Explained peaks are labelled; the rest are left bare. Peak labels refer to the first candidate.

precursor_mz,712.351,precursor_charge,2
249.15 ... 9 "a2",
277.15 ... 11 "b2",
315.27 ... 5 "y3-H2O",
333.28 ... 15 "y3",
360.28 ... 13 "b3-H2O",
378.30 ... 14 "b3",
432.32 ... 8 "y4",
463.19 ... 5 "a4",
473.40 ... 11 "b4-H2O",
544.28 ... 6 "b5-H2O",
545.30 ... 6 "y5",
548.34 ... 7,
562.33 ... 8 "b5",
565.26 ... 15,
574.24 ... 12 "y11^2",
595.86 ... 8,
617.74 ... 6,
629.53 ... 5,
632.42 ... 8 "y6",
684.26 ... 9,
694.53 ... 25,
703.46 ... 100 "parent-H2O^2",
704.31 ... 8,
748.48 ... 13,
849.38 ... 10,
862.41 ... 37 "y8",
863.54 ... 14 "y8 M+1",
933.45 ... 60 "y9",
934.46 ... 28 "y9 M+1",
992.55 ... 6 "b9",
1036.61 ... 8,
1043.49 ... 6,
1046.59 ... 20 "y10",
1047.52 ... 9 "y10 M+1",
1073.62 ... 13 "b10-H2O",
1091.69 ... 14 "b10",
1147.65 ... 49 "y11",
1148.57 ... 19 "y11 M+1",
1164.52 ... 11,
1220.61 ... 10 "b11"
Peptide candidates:
  FETLADDSLVEGK (99%)
PTMs: none | Explained intensity: 79% | Bond coverage: 9 of 12 | Order not shown by the fragments: F1-E2, G12-K13

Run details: Organisms in this study: Bathymodiolus thermophilus and Bathymodiolus azoricus. Digestion was done with trypsin. Fragment tolerance: 0.5 m/z.